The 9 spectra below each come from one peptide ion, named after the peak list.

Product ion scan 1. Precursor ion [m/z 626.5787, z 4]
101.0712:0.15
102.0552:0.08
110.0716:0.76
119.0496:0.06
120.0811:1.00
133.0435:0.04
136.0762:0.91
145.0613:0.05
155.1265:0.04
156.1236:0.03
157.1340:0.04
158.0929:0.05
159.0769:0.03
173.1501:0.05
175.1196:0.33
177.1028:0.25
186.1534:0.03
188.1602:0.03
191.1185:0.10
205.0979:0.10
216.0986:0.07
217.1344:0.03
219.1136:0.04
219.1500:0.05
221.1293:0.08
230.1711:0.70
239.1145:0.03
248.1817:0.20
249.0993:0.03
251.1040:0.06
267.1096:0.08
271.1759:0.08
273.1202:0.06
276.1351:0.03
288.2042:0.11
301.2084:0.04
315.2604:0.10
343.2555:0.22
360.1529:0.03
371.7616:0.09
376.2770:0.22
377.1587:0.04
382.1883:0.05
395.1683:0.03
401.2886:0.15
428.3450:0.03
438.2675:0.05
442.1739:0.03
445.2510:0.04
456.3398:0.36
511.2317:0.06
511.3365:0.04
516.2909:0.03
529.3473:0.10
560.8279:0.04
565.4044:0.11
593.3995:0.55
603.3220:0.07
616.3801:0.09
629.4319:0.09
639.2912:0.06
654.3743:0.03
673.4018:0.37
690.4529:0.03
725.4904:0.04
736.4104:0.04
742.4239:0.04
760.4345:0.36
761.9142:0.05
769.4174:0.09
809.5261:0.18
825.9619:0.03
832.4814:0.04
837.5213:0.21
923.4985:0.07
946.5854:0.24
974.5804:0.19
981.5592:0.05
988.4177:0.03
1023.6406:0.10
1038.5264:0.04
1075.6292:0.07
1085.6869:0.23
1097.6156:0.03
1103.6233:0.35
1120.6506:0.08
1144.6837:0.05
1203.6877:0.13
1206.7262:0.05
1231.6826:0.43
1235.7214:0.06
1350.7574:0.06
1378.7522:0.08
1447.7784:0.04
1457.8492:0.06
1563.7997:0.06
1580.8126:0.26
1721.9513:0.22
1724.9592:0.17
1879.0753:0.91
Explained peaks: y1 = 175.12; y2 = 288.20; y3 = 401.29; y4 = 529.35; y5 = 616.38; y6 = 673.40; y7 = 760.43; y8 = 923.50; y9 = 1038.53; b1 = 343.26; b2 = 456.34; b3 = 593.40; b4 = 690.45; b5 = 837.52; b6 = 974.58; b7 = 1103.62; b8 = 1231.68; b9 = 1378.75; b11 = 1580.81; y1-17 = 158.09; y2-17 = 271.18; y4-18 = 511.34; y7-18 = 742.42; b10-18 = 1447.78; a1 = 315.26; a2 = 428.35; a3 = 565.40; a5 = 809.53; a6 = 946.59; a7 = 1075.63; a8 = 1203.69; a9 = 1350.76; internal-SG = 145.06; internal-SQ = 216.10; internal-HE-28 = 239.11; internal-HE-18 = 249.10; internal-YS = 251.10; internal-HE = 267.11; internal-GSQ = 273.12; internal-QF = 276.14; internal-SGSQ = 360.15; internal-HEQ-18 = 377.16; internal-HPF = 382.19; internal-HEQ = 395.17; internal-PFHE = 511.23; internal-PFHEQ = 639.29; imm Q = 101.07; imm E = 102.06; imm H = 110.07; imm F = 120.08; imm Y = 136.08; tag ion = 230.17
Top hit: [TMT6plex]-LLHPFHEQFSDYSGSQILR 0.99

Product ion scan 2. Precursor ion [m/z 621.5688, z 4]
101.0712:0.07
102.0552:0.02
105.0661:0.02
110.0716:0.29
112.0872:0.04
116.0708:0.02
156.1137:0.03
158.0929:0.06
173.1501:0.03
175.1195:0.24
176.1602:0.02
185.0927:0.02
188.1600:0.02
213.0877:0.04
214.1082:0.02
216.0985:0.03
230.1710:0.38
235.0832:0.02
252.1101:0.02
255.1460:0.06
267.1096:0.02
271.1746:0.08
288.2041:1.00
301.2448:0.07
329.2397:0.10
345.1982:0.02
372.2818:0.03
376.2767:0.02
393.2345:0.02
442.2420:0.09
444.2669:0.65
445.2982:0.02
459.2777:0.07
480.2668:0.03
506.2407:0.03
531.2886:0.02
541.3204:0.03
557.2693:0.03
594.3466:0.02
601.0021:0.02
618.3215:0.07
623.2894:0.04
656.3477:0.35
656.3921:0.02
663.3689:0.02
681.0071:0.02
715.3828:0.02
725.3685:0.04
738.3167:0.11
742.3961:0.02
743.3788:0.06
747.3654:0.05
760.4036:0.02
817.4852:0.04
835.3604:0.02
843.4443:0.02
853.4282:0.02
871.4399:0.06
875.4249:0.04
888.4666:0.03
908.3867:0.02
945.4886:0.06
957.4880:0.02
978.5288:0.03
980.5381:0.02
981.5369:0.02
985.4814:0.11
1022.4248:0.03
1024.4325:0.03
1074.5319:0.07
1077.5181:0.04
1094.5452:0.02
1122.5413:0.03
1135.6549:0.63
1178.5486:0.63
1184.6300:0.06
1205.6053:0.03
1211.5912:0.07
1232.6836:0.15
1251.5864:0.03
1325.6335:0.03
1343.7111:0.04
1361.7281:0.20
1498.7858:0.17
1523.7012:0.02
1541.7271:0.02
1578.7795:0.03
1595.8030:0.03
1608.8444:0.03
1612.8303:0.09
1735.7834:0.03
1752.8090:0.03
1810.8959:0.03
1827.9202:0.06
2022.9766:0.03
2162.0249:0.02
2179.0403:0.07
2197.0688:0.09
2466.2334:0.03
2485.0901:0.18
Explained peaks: y1 = 175.12; y2 = 288.20; y4 = 531.29; y5 = 618.32; y6 = 747.37; y7 = 875.42; y8 = 1232.68; y9 = 1361.73; y10 = 1498.79; y11 = 1612.83; y13 = 1827.92; b1 = 329.24; b2 = 444.27; b3 = 541.32; b4 = 656.35; b5 = 743.38; b6 = 871.44; b7 = 985.48; b8 = 1122.54; b9 = 1251.59; b10 = 1608.84; y1-17 = 158.09; y2-17 = 271.17; y9-18 = 1343.71; y11-17 = 1595.80; y13-17 = 1810.90; y15-17 = 2022.98; b5-18 = 725.37; b6-18 = 853.43; b15-17 = 2179.04; a1 = 301.24; a5 = 715.38; a6 = 843.44; a7 = 957.49; a8 = 1094.55; internal-DP-28 = 185.09; internal-DP = 213.09; internal-SQ = 216.10; internal-NH = 252.11; internal-HE = 267.11; imm Q = 101.07; imm E = 102.06; imm H = 110.07; imm R-17 = 112.09; tag ion = 230.17
Top hit: [TMT6plex]-VDPDSQNHEK[TMT6plex]QESQDLR 0.99

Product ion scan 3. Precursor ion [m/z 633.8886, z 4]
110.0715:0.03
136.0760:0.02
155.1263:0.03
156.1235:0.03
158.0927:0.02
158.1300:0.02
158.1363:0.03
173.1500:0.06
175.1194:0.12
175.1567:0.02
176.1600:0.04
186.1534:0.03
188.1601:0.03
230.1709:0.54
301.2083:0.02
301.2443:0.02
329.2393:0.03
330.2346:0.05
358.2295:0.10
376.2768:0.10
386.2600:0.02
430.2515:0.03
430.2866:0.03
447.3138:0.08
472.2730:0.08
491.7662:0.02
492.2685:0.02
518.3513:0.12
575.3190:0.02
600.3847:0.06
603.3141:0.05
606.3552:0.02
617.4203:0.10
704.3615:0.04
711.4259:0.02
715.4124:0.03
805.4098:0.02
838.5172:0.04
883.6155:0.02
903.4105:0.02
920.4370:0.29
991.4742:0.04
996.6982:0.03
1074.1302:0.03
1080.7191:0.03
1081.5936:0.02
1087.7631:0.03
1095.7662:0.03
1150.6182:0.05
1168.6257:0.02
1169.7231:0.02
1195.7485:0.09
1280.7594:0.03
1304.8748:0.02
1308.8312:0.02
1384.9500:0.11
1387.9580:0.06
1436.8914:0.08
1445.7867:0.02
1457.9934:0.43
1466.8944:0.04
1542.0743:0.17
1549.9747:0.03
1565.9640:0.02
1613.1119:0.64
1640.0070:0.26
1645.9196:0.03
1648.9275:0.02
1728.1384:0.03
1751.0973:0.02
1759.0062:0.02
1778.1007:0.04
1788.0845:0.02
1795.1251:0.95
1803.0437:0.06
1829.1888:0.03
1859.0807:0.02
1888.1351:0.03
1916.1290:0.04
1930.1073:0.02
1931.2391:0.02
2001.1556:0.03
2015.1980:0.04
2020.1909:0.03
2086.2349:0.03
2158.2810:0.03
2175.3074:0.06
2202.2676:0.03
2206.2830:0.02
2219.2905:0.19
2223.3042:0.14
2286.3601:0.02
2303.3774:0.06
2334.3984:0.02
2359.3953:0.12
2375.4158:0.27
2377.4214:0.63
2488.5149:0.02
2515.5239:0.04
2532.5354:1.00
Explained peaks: y1 = 376.28; y2 = 447.31; y3 = 518.35; y4 = 617.42; y6 = 1087.76; y8 = 1542.07; y9 = 1613.11; y10 = 1728.14; y11 = 1829.19; y14 = 2175.31; b1 = 358.23; b2 = 472.27; b3 = 603.31; b4 = 704.36; b5 = 805.41; b6 = 920.44; b7 = 991.47; b9 = 1445.79; b10 = 1803.04; b11 = 1916.13; b12 = 2015.20; b13 = 2086.23; y2-17 = 430.29; y14-17 = 2158.28; b6-17 = 903.41; a1 = 330.23; a3 = 575.32; a11 = 1888.14; p = 2532.54; internal-APK[TMT6plex]K[TMT6plex] = 883.62; internal-PK[TMT6plex]K[TMT6plex]IVA = 1095.77; tag ion = 230.17
Top hit: [TMT6plex]-QNMTTDAPK[TMT6plex]K[TMT6plex]IVAAK[TMT6plex] 0.99

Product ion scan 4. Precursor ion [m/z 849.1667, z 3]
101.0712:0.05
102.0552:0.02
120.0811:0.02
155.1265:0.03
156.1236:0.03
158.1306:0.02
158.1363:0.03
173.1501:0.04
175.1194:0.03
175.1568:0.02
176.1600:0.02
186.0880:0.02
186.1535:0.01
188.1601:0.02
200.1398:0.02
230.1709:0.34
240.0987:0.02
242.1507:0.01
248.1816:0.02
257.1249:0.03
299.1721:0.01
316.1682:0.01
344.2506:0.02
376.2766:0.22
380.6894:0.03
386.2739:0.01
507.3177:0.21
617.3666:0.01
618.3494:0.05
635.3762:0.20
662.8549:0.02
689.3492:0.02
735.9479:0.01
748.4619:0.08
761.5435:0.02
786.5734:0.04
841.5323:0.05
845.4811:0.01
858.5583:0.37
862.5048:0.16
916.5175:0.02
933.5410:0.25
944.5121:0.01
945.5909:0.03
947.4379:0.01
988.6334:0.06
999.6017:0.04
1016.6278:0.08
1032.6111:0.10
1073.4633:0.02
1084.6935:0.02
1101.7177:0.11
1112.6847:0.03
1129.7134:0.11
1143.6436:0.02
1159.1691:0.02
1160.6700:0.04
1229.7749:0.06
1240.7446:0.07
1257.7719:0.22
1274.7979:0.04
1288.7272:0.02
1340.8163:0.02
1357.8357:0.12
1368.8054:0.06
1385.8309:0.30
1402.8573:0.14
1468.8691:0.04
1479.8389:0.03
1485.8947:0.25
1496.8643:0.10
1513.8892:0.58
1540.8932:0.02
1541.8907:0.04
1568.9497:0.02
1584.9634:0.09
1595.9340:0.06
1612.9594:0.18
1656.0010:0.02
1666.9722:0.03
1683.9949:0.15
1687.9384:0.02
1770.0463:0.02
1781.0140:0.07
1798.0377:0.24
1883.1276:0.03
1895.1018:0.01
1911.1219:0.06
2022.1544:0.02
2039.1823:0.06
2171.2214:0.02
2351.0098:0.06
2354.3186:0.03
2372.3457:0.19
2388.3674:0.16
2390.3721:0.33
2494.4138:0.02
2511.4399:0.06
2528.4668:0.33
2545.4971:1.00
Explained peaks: y1 = 376.28; y2 = 507.32; y3 = 635.38; y4 = 748.46; y5 = 862.50; y6 = 933.54; y7 = 1032.61; y8 = 1160.67; y9 = 1288.73; y13 = 1687.94; b1 = 386.27; b3 = 858.56; b4 = 945.59; b5 = 1016.63; b6 = 1129.71; b7 = 1257.77; b8 = 1385.83; b9 = 1513.89; b10 = 1612.96; b11 = 1683.99; b12 = 1798.04; b13 = 1911.12; b14 = 2039.18; y3-18 = 617.37; y3-17 = 618.35; y5-17 = 845.48; y6-17 = 916.52; y8-17 = 1143.64; b3-17 = 841.53; b5-17 = 999.60; b6-17 = 1112.68; b7-17 = 1240.74; b8-17 = 1368.81; b9-17 = 1496.86; b10-17 = 1595.93; b11-17 = 1666.97; b12-17 = 1781.01; b14-17 = 2022.15; a5 = 988.63; a6 = 1101.72; a7 = 1229.77; a8 = 1357.84; a9 = 1485.89; a10 = 1584.96; a11 = 1656.00; a12 = 1770.05; a13 = 1883.13; p = 2545.50; internal-AN = 186.09; internal-IQ = 242.15; internal-QQ = 257.12; internal-QVA = 299.17; imm Q = 101.07; tag ion = 230.17
Top hit: [TMT6plex]-RK[TMT6plex]DSAIQQQVANLQMK[TMT6plex] 0.99

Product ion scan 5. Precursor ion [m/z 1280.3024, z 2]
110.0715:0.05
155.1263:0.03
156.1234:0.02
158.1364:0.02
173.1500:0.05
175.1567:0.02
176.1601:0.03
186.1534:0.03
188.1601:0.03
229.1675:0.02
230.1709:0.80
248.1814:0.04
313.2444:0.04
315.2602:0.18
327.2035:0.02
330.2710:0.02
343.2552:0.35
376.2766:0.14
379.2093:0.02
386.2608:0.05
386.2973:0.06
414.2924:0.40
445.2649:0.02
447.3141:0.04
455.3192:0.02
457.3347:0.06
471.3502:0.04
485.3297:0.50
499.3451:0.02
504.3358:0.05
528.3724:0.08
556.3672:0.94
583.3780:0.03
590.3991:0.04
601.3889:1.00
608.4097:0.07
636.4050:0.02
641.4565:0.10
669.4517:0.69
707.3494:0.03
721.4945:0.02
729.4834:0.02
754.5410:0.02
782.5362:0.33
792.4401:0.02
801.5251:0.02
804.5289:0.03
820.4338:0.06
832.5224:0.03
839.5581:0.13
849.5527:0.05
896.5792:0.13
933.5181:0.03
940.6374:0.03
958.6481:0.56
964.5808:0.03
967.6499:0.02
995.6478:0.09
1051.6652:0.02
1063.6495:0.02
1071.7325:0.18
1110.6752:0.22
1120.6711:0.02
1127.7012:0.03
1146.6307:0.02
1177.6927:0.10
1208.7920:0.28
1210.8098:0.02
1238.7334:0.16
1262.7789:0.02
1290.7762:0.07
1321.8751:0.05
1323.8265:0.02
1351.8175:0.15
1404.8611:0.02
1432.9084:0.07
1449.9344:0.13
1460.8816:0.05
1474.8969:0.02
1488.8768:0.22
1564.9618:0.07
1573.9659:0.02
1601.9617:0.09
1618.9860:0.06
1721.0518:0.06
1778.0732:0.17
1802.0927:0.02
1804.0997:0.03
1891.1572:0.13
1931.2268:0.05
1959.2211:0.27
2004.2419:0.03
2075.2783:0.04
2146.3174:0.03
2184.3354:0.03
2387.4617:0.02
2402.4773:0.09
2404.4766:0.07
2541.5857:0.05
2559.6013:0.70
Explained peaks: y1 = 376.28; y2 = 447.31; y3 = 504.34; y4 = 601.39; y5 = 958.65; y6 = 1071.73; y7 = 1208.79; y8 = 1321.88; y9 = 1449.93; y10 = 1564.96; y11(2+) = 832.52; y12 = 1721.05; y13 = 1778.07; y14 = 1891.16; y15 = 2004.24; y16 = 2075.28; y17 = 2146.32; b1 = 343.26; b2 = 414.29; b3 = 485.33; b4 = 556.37; b5 = 669.45; b6 = 782.54; b7 = 839.56; b8 = 896.58; b9 = 995.65; b10 = 1110.68; b11 = 1238.73; b12 = 1351.82; b13 = 1488.88; b14 = 1601.96; b15 = 1959.22; b18 = 2184.34; y4-18 = 583.38; y9-17 = 1432.91; a1 = 315.26; a2 = 386.30; a3 = 457.33; a4 = 528.37; a5 = 641.46; a6 = 754.54; a9 = 967.65; a12 = 1323.83; a13 = 1460.88; a14 = 1573.97; a15 = 1931.23; p = 2559.60; internal-AAAI = 327.20; internal-QIH = 379.21; internal-K[TMT6plex]P = 455.32; internal-IK[TMT6plex] = 471.35; internal-HIK[TMT6plex] = 608.41; internal-IHIK[TMT6plex] = 721.49; imm H = 110.07; tag ion = 230.17
Top hit: [TMT6plex]-LAAAILGGVDQIHIK[TMT6plex]PGAK[TMT6plex] 0.99

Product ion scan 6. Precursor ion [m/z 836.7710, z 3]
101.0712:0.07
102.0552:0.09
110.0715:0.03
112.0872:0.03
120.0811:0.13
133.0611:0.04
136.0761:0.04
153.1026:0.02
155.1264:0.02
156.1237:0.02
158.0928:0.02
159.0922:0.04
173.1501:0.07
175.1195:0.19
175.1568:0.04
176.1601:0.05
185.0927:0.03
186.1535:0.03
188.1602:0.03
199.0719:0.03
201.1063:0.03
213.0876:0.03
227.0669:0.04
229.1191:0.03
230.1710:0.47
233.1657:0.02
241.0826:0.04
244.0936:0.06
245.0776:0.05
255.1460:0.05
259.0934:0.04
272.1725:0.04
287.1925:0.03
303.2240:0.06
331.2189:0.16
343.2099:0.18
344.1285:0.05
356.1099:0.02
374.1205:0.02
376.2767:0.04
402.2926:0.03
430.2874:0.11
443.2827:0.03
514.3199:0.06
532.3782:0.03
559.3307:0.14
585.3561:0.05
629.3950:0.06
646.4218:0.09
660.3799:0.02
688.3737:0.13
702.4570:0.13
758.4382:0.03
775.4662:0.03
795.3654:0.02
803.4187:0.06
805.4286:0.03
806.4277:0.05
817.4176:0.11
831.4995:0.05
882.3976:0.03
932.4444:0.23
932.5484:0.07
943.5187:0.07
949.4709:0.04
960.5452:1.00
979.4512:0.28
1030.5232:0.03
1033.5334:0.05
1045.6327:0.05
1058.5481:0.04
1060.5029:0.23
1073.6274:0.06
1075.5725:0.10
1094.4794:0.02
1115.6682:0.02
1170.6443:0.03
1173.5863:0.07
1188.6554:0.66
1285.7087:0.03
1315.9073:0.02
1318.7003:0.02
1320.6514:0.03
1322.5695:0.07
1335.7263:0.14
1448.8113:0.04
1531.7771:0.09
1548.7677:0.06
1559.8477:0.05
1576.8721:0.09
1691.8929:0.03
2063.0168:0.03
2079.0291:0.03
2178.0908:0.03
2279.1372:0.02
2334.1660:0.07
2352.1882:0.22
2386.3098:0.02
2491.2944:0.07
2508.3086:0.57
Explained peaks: y1 = 175.12; y2 = 532.38; y3 = 646.42; y4 = 775.47; y6 = 960.55; y7 = 1075.57; y8 = 1188.66; y9 = 1335.73; y10 = 1448.81; y11 = 1576.87; y12 = 1691.89; y15 = 2079.03; y16 = 2178.09; b1 = 331.22; b2 = 430.29; b3 = 559.33; b4 = 688.37; b5 = 817.42; b6 = 932.44; b7 = 1060.50; b8 = 1173.59; b9 = 1320.65; b11 = 1548.77; y1-17 = 158.09; y3-17 = 629.40; y4-17 = 758.44; y6-17 = 943.52; y7-17 = 1058.55; y8-18 = 1170.64; y9-17 = 1318.70; y11-17 = 1559.85; a1 = 303.22; a2 = 402.29; a4 = 660.38; p = 2508.31; internal-ED-18 = 227.07; internal-VE = 229.12; internal-EE-18 = 241.08; internal-DQ = 244.09; internal-ED = 245.08; internal-EE = 259.09; internal-EED-18 = 356.11; internal-EED = 374.12; imm Q = 101.07; imm E = 102.06; imm R-17 = 112.09; imm F = 120.08; tag ion = 230.17
Top hit: [TMT6plex]-TVEEEDQIFLDGQENK[TMT6plex]R 0.99

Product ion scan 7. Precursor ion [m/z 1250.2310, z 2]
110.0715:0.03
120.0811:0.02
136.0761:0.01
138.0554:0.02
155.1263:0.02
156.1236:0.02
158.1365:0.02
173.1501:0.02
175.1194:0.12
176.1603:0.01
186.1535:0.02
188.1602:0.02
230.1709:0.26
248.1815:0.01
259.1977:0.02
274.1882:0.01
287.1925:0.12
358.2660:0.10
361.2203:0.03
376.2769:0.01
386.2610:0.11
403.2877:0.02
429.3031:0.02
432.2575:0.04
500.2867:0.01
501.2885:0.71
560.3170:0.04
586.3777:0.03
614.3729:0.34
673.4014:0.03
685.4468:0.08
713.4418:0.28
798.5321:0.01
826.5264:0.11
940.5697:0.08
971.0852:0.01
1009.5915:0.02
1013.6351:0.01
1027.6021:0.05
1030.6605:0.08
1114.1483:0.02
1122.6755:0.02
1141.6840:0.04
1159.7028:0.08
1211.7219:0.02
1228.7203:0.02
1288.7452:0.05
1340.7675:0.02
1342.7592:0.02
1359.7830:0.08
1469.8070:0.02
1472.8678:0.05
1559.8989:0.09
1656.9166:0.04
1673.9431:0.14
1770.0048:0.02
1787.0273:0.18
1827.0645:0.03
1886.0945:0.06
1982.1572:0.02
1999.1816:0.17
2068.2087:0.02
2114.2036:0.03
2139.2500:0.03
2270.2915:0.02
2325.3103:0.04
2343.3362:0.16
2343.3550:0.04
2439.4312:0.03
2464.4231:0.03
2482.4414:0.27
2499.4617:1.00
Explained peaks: y1 = 175.12; y2 = 274.19; y3 = 361.22; y4 = 432.26; y5 = 560.32; y6 = 673.40; y7 = 1030.66; y8 = 1159.70; y9 = 1288.75; y10 = 1359.78; y11 = 1472.87; y12 = 1559.90; y13 = 1673.94; y14 = 1787.03; y15 = 1886.09; y16 = 1999.18; y17 = 2114.20; b1 = 287.19; b2 = 386.26; b3 = 501.29; b4 = 614.37; b5 = 713.44; b6 = 826.53; b7 = 940.57; b8 = 1027.60; b10 = 1211.72; b11 = 1340.77; b12 = 1469.81; b13 = 1827.06; b15 = 2068.21; b16 = 2139.25; y7-17 = 1013.64; y8-18 = 1141.68; y10-17 = 1342.76; y13-17 = 1656.92; y14-17 = 1770.00; y16-17 = 1982.16; b8-18 = 1009.59; b9-18 = 1122.68; a1 = 259.20; a2 = 358.27; a4 = 586.38; a5 = 685.45; a6 = 798.53; p = 2499.46; tag ion = 230.17
Top hit: [TMT6plex]-GVDLVLNSLAEEK[TMT6plex]LQASVR 0.99

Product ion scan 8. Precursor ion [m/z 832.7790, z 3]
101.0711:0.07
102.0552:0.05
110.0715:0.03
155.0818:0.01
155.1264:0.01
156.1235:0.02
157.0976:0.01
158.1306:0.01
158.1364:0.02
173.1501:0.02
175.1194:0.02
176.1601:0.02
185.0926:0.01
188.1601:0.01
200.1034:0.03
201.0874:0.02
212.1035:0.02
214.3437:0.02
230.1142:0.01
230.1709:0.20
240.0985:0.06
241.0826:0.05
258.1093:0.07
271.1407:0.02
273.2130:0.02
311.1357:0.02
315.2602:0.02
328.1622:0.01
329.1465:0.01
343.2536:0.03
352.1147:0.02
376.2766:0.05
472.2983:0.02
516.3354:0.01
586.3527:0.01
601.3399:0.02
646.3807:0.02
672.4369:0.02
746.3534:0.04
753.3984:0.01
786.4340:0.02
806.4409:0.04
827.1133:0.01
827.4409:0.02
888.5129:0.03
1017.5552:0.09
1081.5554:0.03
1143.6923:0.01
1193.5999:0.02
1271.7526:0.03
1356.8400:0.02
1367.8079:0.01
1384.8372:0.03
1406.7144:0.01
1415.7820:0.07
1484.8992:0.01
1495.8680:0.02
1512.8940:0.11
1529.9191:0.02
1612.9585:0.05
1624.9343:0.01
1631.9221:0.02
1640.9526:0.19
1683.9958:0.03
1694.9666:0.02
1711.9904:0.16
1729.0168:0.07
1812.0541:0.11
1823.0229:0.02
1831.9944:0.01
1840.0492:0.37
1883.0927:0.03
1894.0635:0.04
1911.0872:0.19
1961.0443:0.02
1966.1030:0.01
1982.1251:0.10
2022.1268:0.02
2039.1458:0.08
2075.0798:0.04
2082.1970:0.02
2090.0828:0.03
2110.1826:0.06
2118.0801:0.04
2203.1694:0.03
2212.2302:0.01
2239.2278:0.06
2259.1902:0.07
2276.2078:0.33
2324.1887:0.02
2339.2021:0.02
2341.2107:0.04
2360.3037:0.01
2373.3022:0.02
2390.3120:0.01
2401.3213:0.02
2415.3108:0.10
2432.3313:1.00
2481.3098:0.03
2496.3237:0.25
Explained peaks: y1 = 376.28; y7 = 1081.56; b1 = 343.25; b2 = 472.30; b3 = 601.34; b9 = 1415.78; y3-64 = 516.34; y4-64 = 672.44; y6-64 = 888.51; y7-64 = 1017.56; y11-64 = 1631.92; y13-64 = 1831.99; y14-64 = 1961.04; y15-64 = 2090.08; a1 = 315.26; p-17(3+) = 827.11; p = 2496.32; imm E = 102.06; tag ion = 230.17; p-17(3+) 13C = 827.44
Top hit: [TMT6plex]-LEEAEK[TMT6plex]AADESERGM[Oxidation]K[TMT6plex] 0.90

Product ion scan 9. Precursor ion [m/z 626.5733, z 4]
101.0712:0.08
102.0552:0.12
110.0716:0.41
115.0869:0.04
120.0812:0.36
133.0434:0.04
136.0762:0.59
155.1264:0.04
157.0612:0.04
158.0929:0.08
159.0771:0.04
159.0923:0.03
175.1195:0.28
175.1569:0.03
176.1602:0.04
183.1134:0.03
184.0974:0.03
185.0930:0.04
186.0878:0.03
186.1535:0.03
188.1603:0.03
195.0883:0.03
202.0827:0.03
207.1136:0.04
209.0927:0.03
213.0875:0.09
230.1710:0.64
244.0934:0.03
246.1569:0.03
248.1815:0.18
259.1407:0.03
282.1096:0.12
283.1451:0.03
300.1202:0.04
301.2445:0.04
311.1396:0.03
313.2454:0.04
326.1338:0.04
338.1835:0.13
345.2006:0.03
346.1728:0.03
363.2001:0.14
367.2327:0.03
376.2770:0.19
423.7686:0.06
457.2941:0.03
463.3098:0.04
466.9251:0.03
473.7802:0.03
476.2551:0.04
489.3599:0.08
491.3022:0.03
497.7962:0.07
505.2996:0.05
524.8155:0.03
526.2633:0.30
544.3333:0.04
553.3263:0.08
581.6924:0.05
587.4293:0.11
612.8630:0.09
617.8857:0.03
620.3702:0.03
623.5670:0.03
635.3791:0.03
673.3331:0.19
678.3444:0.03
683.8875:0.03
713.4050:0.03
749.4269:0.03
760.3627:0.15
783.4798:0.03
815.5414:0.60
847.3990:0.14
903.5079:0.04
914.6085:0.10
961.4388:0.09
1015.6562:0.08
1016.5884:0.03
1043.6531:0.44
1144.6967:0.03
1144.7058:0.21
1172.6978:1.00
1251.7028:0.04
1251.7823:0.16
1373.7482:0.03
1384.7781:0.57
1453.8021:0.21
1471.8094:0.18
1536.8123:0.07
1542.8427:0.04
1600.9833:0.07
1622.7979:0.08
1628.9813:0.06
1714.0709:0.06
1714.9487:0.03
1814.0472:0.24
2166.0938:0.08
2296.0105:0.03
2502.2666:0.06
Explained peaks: y1 = 175.12; y3 = 363.20; y4 = 526.26; y5 = 673.33; y6 = 760.36; y7 = 847.40; y8 = 961.44; b1 = 587.43; b3 = 815.54; b4 = 914.61; b5 = 1043.65; b6 = 1172.70; b7(2+) = 635.38; b8 = 1384.78; b9 = 1471.81; b10 = 1542.84; y1-17 = 158.09; y2-17 = 259.14; y3-17 = 346.17; b8-18(2+) = 683.89; b9-18 = 1453.80; a5 = 1015.66; a6 = 1144.71; internal-SA = 159.08; internal-PD-28 = 185.09; internal-AN = 186.09; internal-NS = 202.08; internal-PD = 213.09; internal-PDS-18 = 282.11; internal-FY-28 = 283.15; internal-PDS = 300.12; internal-FY = 311.14; imm E = 102.06; imm F = 120.08; imm Y = 136.08; tag ion = 230.17
Top hit: [TMT6plex]-K[TMT6plex]LDVEEPDSANSSFYSTR 0.99

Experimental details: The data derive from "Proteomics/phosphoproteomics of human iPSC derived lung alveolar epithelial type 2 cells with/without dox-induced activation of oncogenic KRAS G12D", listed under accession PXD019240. In terms of species, the sample is from Homo sapiens. The peptides come from proteins digested with trypsin. Measurements were performed with Q Exactive HF-X as the instrument. Fragment peaks have been charge-reduced to 1+ wherever their charge could be determined.